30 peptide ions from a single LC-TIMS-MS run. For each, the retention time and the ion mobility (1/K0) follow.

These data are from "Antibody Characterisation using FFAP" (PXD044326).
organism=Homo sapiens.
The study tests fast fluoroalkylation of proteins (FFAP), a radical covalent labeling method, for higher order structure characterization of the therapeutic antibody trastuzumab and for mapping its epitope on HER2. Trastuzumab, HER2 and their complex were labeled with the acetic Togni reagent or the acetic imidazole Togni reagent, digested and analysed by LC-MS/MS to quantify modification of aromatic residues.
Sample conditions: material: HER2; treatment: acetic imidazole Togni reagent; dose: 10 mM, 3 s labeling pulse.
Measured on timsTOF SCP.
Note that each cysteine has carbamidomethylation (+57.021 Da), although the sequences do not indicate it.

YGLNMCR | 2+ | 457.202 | 13.7 min | 0.788
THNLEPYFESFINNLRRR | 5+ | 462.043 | 31.6 min | 0.748
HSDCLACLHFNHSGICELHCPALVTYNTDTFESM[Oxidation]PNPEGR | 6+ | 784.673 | 27.2 min | 1.008
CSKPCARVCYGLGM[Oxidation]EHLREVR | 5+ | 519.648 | 13.0 min | 0.841
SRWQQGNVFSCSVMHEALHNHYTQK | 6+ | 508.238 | 21.7 min | 0.789
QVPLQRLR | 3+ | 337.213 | 12.6 min | 0.698
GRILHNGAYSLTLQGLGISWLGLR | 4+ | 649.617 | 34.2 min | 0.834
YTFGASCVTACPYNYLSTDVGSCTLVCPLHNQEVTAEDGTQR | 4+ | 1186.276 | 30.8 min | 1.086
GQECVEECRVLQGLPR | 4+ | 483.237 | 21.2 min | 0.739
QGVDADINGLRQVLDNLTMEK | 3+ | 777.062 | 35.3 min | 0.958
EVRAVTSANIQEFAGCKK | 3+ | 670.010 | 15.7 min | 0.885
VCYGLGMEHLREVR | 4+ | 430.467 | 18.2 min | 0.766
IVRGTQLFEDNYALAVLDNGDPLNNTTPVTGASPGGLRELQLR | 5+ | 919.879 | 34.2 min | 1.022
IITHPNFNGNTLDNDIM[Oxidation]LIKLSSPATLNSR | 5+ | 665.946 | 31.0 min | 0.922
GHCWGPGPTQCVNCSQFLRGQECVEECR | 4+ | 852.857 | 21.6 min | 0.860
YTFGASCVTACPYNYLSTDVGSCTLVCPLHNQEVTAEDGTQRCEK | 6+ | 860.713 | 29.5 min | 1.041
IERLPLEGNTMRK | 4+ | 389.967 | 14.1 min | 0.752
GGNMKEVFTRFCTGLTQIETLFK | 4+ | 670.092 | 36.9 min | 0.813
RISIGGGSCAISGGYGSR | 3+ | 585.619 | 14.9 min | 0.801
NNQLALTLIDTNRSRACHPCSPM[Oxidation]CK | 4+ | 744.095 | 20.2 min | 0.942
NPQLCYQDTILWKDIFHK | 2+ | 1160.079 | 31.8 min | 1.288
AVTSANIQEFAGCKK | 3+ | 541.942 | 15.5 min | 0.741
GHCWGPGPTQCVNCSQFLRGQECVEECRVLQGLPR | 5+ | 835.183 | 26.8 min | 0.968
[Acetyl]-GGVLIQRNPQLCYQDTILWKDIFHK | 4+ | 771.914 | 31.7 min | 0.946
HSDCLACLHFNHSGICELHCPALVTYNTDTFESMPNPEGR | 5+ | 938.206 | 28.4 min | 1.076
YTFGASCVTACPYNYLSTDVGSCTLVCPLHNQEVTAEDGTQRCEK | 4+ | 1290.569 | 29.6 min | 1.077
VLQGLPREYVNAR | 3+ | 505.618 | 17.2 min | 0.726
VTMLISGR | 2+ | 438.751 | 15.8 min | 0.789
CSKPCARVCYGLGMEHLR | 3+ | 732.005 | 15.0 min | 0.927
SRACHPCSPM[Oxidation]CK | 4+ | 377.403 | 7.8 min | 0.712